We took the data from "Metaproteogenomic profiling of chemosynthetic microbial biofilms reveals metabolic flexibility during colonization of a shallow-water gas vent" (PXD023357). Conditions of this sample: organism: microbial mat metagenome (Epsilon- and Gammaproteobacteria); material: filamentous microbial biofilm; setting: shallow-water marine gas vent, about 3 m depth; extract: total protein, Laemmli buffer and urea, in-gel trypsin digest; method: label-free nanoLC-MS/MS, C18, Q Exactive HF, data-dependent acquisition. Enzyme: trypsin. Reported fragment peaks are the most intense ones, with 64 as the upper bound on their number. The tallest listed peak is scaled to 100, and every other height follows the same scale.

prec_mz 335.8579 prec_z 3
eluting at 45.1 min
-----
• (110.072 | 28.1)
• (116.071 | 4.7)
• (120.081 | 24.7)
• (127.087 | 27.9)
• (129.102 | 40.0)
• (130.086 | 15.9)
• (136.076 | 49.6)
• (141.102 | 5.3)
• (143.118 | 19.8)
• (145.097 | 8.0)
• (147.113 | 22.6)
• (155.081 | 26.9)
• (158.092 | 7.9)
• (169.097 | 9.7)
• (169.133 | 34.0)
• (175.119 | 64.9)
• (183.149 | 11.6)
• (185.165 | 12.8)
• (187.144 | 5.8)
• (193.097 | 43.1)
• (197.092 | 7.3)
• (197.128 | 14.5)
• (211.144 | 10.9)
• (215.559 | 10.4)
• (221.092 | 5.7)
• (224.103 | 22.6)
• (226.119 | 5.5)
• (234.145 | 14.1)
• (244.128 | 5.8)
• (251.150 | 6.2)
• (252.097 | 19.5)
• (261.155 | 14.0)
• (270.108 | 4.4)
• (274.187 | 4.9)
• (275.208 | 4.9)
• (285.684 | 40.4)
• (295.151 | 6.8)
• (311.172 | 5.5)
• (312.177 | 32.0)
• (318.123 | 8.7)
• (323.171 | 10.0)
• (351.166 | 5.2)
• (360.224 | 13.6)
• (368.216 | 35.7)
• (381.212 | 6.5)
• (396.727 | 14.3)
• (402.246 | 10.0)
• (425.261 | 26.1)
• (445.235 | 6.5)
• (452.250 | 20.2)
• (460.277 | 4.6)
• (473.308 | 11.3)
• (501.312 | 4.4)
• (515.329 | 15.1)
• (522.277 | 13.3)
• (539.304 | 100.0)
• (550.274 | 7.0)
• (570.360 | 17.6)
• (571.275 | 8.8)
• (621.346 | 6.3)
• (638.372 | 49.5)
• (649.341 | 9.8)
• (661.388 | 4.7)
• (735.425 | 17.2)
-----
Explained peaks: 110.07 -> imm H | 158.09 -> y1-NH3 | 175.12 -> y1 | 197.09 -> b2-NH3 | 295.15 -> y2-NH3 | 311.17 -> internal PVN | 312.18 -> y2 | 351.17 -> b4-NH3 | 368.22 -> y6²⁺ | 396.73 -> y7²⁺ | 425.26 -> y3 | 445.24 -> y8-NH3²⁺ | 522.28 -> y4-NH3 | 539.30 -> y4 | 621.35 -> y5-NH3 | 638.37 -> y5 | 735.43 -> y6
Match: VNGPVNLHR
P(correct): 99%
Mods: none; Share of listed intensity explained: 38%; Bond coverage: 7 of 8; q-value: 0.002; Measured neutral mass: 1004.552 Da; Stretches of unproven order: V1-N2